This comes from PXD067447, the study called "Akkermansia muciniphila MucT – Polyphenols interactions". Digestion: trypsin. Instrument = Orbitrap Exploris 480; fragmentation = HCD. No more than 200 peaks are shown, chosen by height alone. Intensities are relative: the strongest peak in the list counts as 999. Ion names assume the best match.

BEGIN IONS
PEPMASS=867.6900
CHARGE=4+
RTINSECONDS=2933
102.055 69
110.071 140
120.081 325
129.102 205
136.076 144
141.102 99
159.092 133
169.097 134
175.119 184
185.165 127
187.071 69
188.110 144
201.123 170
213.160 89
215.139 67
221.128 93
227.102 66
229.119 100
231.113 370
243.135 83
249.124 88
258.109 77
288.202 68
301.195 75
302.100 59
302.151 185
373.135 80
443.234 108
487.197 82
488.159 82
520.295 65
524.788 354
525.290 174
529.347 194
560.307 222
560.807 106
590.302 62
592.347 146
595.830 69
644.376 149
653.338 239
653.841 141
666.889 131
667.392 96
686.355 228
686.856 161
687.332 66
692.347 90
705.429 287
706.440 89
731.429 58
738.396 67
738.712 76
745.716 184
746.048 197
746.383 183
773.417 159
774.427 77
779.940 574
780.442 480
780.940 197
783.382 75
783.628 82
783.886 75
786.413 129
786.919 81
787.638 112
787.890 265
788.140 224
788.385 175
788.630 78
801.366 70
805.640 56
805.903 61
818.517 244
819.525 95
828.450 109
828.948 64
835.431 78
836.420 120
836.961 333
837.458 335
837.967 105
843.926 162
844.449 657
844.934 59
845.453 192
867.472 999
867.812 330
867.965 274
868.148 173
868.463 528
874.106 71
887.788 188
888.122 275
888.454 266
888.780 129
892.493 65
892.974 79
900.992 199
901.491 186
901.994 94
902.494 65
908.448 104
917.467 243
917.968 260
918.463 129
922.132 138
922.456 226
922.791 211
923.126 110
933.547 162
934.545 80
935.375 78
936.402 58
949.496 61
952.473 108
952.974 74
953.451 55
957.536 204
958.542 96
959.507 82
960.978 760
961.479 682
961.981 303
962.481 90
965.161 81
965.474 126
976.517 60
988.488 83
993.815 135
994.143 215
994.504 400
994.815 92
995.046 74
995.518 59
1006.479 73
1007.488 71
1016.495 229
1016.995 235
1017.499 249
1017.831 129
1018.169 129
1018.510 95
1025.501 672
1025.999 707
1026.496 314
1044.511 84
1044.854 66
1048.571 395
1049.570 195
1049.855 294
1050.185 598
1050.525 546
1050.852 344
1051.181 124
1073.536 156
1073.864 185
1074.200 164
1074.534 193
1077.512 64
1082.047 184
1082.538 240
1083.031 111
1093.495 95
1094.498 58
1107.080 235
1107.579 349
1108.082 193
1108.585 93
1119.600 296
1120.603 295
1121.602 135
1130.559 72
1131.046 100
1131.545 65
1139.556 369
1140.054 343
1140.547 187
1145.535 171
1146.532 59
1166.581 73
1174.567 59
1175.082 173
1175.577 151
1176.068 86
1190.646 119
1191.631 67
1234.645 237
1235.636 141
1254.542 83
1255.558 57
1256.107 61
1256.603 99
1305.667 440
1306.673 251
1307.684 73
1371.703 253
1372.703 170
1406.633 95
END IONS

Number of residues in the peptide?
Peptide length = 30 residues.

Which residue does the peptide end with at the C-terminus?
Arginine [R].

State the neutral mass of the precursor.
Taking the proton mass 1.00728 off the m/z and then multiplying by 4 gives 3466.731 Da.

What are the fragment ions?
* 102.055 = imm. E
* 110.071 = imm. H
* 120.081 = imm. F
* 136.076 = imm. Y
* 175.119 = y1
* 185.165 = a2
* 187.071 = int. DA
* 201.123 = int. TV
* 213.160 = b2
* 215.139 = int. EL-28
* 229.119 = int. LD
* 243.135 = int. EL
* 258.109 = int. DAA
* 288.202 = y2
* 302.100 = int. DDA
* 373.135 = int. EDQ
* 524.788 = b9^2
* 525.290 = b9^2 iso1
* 529.347 = y4
* 560.307 = b10^2
* 560.807 = b10^2 iso1
* 592.347 = b5
* 595.830 = b11^2
* 644.376 = y5
* 653.338 = b12^2
* 653.841 = b12^2 iso1
* 686.355 = y11^2
* 686.856 = y11^2 iso1
* 705.429 = b6
* 773.417 = y6
* 783.382 = b21^3
* 786.413 = y13^2
* 786.919 = y13^2 iso1
* 818.517 = b7
* 819.525 = b7 iso1
* 843.926 = y14^2
* 844.449 = y7
* 845.453 = y7 iso1
* 908.448 = y15-18^2
* 917.467 = y15^2
* 917.968 = y15^2 iso1
* 918.463 = y15^2 iso2
* 933.547 = b8
* 934.545 = b8 iso1
* 952.473 = y16-17^2
* 952.974 = y16-17^2 iso1
* 957.536 = y8
* 958.542 = y8 iso1
* 960.978 = y16^2
* 961.479 = y16^2 iso1
* 961.981 = y16^2 iso2
* 962.481 = y16^2 iso3
* 1016.495 = y17-18^2
* 1016.995 = y17-18^2 iso1
* 1017.499 = y17-18^2 iso2
* 1025.501 = y17^2
* 1025.999 = y17^2 iso1
* 1026.496 = y17^2 iso2
* 1048.571 = b9
* 1049.570 = b9 iso1
* 1073.536 = y18-17^2
* 1082.047 = y18^2
* 1119.600 = b10
* 1120.603 = b10 iso1
* 1121.602 = b10 iso2
* 1130.559 = y19-18^2
* 1131.046 = y19-17^2
* 1131.545 = y19-17^2 iso1
* 1139.556 = y19^2
* 1140.054 = y19^2 iso1
* 1140.547 = y19^2 iso2
* 1174.567 = b21^2
* 1175.082 = y20^2
* 1175.577 = y20^2 iso1
* 1190.646 = b11
* 1234.645 = y10
* 1256.107 = b22^2
* 1256.603 = b22^2 iso1
* 1305.667 = b12
* 1306.673 = b12 iso1
* 1307.684 = b12 iso2
* 1371.703 = y11
* 1372.703 = y11 iso1

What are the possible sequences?
VILHELLDDAADLESFDTVHNYIAEDQIIR
Assignment confidence: very strong, 99%
Close rivals: none